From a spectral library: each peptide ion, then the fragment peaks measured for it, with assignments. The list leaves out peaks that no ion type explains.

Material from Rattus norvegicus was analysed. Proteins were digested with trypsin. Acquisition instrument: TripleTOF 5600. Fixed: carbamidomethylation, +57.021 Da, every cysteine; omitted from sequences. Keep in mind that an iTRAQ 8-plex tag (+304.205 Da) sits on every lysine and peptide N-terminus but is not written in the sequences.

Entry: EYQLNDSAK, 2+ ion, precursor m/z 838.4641
[136.075,81] = immonium Y
[292.126,67] = internal-YQ
[305.210,112] = tag ion
[406.254,98] = a1
[434.250,999] = b1
[451.312,168] = y1
[522.361,64] = y2
[569.309,148] = a2
[597.320,303] = b2
[609.386,130] = y3
[697.366,74] = a3
[725.364,399] = b3
[951.528,74] = y6
[1067.526,105] = b6
[1242.645,79] = y8
Chance of being right: 0.99

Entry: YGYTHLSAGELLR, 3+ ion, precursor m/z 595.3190
[110.070,999] = immonium H
[136.076,302] = immonium Y
[175.118,448] = y1
[345.142,158] = internal-SAGE
[401.288,300] = y3
[440.279,250] = a1
[463.745,178] = b5(2+)
[525.296,974] = b2
[587.342,226] = y5
[658.380,279] = y6
[660.357,324] = a3
[688.354,350] = b3
[727.416,153] = y7-H2O
[745.419,622] = y7
[771.399,350] = b4-H2O
[789.397,597] = b4
[858.505,450] = y8
Chance of being right: 0.99